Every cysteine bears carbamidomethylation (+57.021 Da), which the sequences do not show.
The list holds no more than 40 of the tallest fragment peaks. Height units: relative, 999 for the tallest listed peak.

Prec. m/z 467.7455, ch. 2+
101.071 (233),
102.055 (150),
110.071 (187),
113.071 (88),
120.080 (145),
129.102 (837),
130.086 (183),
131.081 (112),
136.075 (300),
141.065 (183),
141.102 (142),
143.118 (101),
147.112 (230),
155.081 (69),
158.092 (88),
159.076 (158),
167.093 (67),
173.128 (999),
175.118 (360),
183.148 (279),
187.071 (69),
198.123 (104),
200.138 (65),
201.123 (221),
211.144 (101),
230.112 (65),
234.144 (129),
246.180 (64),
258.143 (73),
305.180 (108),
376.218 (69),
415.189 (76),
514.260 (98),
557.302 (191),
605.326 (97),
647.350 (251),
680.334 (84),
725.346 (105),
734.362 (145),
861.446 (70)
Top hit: SLESAAAASK - 0.99
Molecular formula: C38H67N11O16 | Calculated mass: 933.4767 Da | Precursor mass error: -0.3 ppm | Intensity explained: 46% | Bonds covered: 6 of 9 | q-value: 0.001 | Observed mass: 933.476 Da
Assigned peaks: 102.055: imm(E); 129.102: y1-H2O; 130.086: y1-NH3; 147.112: y1; 173.128: a2; 201.123: b2; 230.112: int. SAA; 234.144: y2; 305.180: y3; 376.218: y4; 605.326: y7; 734.362: y8

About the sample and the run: The digest was prepared with trypsin. Fragmentation was carried out by HCD, with Q Exactive HF as the instrument.